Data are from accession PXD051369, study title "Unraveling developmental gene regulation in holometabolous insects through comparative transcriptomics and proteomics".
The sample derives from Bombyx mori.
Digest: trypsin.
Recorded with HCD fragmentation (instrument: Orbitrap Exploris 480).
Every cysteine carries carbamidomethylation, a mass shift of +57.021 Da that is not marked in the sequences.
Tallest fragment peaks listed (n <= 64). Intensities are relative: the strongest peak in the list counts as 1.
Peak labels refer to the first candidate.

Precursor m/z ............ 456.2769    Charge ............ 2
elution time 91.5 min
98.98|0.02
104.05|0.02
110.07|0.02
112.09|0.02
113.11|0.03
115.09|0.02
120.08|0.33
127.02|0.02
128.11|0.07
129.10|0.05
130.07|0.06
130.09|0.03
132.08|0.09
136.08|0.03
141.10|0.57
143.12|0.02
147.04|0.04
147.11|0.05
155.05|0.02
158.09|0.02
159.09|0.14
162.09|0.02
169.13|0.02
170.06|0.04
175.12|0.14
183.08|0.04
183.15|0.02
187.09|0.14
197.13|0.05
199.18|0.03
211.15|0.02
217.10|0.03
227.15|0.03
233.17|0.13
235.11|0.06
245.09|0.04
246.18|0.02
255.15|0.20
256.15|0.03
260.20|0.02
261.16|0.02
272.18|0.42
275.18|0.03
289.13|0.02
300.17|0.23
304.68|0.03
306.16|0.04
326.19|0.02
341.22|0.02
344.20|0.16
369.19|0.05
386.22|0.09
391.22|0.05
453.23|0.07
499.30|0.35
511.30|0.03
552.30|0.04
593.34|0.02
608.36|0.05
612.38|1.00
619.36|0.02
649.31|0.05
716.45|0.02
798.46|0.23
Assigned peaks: 175.12 [y1 +R]; 272.18 [y2 +P]; 386.22 [y3 +N]; 499.30 [y4 +L]; 612.38 [y5 +L]; 798.46 [y6 +W]; 300.17 [b2 +LW]; 158.09 [y1-NH3]; 255.15 [y2-NH3]; 369.19 [y3-NH3]; 391.22 [y6-NH3^2]; 341.22 [internal LLN]; 112.09 [imm R-NH3]; 159.09 [imm W]
Best hit: LWLLNPR, 0.99
Theoretical neutral mass: 910.5389 Da; Bond coverage: 6 of 6; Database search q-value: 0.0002; Precursor neutral mass: 910.539 Da; Residues the ladder does not order: none